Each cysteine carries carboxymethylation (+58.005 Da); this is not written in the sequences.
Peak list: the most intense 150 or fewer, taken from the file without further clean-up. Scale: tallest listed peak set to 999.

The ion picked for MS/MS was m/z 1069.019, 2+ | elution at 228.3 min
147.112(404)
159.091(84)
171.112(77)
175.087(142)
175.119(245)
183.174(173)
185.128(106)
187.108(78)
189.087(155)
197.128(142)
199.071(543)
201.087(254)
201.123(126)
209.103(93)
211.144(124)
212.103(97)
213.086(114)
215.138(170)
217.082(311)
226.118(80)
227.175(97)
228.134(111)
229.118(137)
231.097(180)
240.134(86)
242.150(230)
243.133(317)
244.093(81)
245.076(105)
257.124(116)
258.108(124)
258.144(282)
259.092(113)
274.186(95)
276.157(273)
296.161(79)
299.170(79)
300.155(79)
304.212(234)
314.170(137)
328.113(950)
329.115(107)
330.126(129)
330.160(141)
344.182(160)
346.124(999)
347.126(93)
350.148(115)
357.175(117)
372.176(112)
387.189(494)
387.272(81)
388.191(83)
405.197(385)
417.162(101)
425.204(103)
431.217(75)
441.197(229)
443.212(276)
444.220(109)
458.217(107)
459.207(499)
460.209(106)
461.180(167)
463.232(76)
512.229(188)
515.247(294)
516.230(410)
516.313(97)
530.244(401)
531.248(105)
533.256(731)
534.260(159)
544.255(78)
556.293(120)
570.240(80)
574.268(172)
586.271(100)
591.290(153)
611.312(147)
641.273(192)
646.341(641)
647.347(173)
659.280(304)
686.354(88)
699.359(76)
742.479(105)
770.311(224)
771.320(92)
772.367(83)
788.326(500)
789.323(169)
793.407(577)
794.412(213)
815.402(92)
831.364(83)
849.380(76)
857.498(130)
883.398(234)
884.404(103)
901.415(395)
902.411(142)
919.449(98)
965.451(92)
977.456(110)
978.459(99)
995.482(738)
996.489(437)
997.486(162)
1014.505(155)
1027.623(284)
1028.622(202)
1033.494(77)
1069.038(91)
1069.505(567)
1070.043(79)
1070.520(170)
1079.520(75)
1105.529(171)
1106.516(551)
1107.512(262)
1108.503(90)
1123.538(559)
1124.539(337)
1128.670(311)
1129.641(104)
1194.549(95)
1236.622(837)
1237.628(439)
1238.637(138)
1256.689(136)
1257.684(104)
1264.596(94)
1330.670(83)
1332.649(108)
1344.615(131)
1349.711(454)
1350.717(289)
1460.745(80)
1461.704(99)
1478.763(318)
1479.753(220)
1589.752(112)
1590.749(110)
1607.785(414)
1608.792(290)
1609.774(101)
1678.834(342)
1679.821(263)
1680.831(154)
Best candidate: DTELAEELLQW(+15.99)FLQEEK
ID confidence: fairly confident, 90%
PTMs: oxidation on W11 | Elemental formula: C96H145N21O34 | Calculated mass: 2136.0263 Da | Share of listed intensity explained: 72% | Bonds covered: 15 of 16 | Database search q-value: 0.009 | Observed mass: 2136.023 Da | Residues whose order the peaks leave open: D1-T2
Annotated peaks: 147.112 [y1] | 159.091 [imm. W] | 185.128 [int LA] | 189.087 [a2] | 199.071 [b2-H2O] | 201.087 [int AE] | 213.086 [int TE-H2O] | 215.138 [int EL-CO] | 217.082 [b2] | 227.175 [int LL] | 231.097 [int TE] | 242.150 [int LQ] | 243.133 [int EL] | 258.108 [int QE] | 258.144 [y2-H2O] | 259.092 [int EE] | 276.157 [y2] | 296.161 [int ELA-H2O] | 314.170 [int ELA] | 328.113 [b3-H2O] | 329.115 [b3-H2O 13C] | 330.126 [int AEE] | 344.182 [int TEL] | 346.124 [b3] | 347.126 [b3 13C] | 350.148 [int W(+15.99)F] | 372.176 [int EEL] | 387.189 [y3-H2O] | 388.191 [y3-H2O 13C] | 405.197 [y3] | 441.197 [b4-H2O] | 443.212 [int ELAE] | 444.220 [int LQW(+15.99)] | 459.207 [b4] | 460.209 [b4 13C] | 463.232 [int W(+15.99)FL] | 512.229 [b5-H2O] | 515.247 [y4-H2O] | 516.230 [y4-NH3] | 530.244 [b5] | 531.248 [b5 13C] | 533.256 [y4] | 534.260 [y4 13C] | 591.290 [int LQW(+15.99)F] | 641.273 [b6-H2O] | 646.341 [y5] | 647.347 [y5 13C] | 659.280 [b6] | 770.311 [b7-H2O] | 771.320 [b7-H2O 13C] | 788.326 [b7] | 789.323 [b7 13C] | 793.407 [y6] | 794.412 [y6 13C] | 883.398 [b8-H2O] | 884.404 [b8-H2O 13C] | 901.415 [b8] | 902.411 [b8 13C] | 995.482 [y7] | 996.489 [y7 13C] | 997.486 [y7 13C2] | 1014.505 [b9] | 1105.529 [y8-H2O] | 1106.516 [y8-NH3] | 1107.512 [y8-NH3 13C] | 1123.538 [y8] | 1124.539 [y8 13C] | 1236.622 [y9] | 1237.628 [y9 13C] | 1238.637 [y9 13C2] | 1349.711 [y10] | 1350.717 [y10 13C] | 1460.745 [y11-H2O] | 1478.763 [y11] | 1479.753 [y11 13C] | 1607.785 [y12] | 1608.792 [y12 13C] | 1678.834 [y13]

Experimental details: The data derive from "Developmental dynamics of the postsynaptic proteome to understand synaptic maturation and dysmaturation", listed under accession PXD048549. Species listed for the study: Callithrix jacchus and Mus musculus. Digestion enzyme: trypsin. For these measurements the instrument was Q Exactive HF-X and fragmentation was done by HCD.